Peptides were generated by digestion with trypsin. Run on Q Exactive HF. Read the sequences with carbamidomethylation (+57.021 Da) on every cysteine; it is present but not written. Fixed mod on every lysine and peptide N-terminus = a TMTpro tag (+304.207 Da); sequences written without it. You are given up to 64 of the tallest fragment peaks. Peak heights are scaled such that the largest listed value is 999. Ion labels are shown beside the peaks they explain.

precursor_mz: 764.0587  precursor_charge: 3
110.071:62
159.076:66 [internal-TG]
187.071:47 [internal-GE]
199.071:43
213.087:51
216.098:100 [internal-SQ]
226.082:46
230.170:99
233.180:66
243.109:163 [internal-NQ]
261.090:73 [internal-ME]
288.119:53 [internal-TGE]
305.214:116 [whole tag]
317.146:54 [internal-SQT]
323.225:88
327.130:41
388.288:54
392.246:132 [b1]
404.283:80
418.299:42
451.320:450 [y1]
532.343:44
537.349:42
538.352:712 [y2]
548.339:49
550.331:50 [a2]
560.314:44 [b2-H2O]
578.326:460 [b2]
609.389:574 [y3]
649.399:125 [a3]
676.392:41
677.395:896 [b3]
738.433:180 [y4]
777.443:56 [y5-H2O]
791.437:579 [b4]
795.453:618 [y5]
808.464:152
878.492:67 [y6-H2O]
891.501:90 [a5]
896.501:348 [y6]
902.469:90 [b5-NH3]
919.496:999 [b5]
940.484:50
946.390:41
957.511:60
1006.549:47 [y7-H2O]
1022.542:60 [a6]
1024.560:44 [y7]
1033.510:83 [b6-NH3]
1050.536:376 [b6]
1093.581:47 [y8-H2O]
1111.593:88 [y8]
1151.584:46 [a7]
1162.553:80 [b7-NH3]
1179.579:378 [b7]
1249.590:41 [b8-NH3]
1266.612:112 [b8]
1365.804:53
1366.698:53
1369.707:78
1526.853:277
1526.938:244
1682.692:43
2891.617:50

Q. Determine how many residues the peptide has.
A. Peptide length = 15 residues.

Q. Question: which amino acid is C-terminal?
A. K = lysine.

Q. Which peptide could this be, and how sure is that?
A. SWVNQMESQTGEASK
Certainty: confident

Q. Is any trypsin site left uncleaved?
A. Missed cleavages: none.

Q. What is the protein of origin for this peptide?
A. IQ motif containing GTPase activating protein 1 (Iqgap1, A0A8I6AJK7), residues 1216 to 1230.

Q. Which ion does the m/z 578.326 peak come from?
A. m/z 578.326 is labelled b2, which refers to the first 2 residues (SW), charge 1+.